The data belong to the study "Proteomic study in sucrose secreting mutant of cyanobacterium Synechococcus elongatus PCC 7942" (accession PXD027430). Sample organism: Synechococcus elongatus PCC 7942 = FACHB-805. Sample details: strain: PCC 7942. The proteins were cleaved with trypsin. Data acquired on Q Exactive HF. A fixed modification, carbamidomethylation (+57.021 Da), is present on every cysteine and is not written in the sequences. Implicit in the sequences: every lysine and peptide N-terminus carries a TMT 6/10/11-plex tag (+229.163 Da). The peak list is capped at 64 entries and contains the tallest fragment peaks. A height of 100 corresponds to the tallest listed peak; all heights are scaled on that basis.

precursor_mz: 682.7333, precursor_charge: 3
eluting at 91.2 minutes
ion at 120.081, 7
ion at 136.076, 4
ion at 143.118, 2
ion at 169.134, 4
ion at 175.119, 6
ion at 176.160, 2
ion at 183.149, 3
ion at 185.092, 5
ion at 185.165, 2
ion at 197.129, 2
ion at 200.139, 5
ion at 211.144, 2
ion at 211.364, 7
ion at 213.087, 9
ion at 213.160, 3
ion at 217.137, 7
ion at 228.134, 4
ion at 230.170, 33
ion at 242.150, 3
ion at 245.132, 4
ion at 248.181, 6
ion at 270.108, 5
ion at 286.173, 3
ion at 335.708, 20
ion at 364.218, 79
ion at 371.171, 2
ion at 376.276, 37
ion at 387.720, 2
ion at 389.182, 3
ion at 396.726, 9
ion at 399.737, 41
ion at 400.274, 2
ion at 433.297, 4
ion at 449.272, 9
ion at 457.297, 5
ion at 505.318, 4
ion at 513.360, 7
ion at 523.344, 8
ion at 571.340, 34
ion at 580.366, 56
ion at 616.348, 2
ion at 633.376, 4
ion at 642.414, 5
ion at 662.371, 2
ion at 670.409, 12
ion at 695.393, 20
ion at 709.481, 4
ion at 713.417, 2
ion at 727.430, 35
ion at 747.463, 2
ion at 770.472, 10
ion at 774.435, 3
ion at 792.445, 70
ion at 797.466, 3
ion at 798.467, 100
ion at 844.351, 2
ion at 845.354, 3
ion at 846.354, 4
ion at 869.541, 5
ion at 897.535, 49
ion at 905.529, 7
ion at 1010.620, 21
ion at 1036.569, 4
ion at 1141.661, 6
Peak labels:
y1: 376.28
y2: 523.34
y3: 580.37
y4: 695.39
y5: 792.45
y5²⁺: 396.73
y6: 905.53
y7: 1036.57
b3: 457.30
b4: 571.34
b5: 670.41
b6: 727.43
b7: 798.47
b8: 897.54
b9: 1010.62
b10: 1141.66
y5-H2O: 774.44
y5-H2O²⁺: 387.72
y9-NH3²⁺: 616.35
a5: 642.41
a7: 770.47
a8: 869.54
internal LP-CO: 183.15
internal PD-CO: 185.09
internal VL-CO: 185.17
internal LN-CO: 200.14
internal LP: 211.14
internal PD: 213.09
internal VL: 213.16
internal LM-CO: 217.14
internal LN: 228.13
internal LM: 245.13
internal PDG: 270.11
F immonium: 120.08
tag ion: 230.17
Ranked matches:
1) GGLNVGAVLMLPDGFK (prob. 99%)
Molecular formula: C88[13C]8H158N20[15N]2O24S
Mass error: +1.5 ppm
Matched intensity: 71%
Cleavages seen: 13 of 15
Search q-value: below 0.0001
Observed mass: 2045.178 Da
Residues whose order the peaks leave open: G1-L3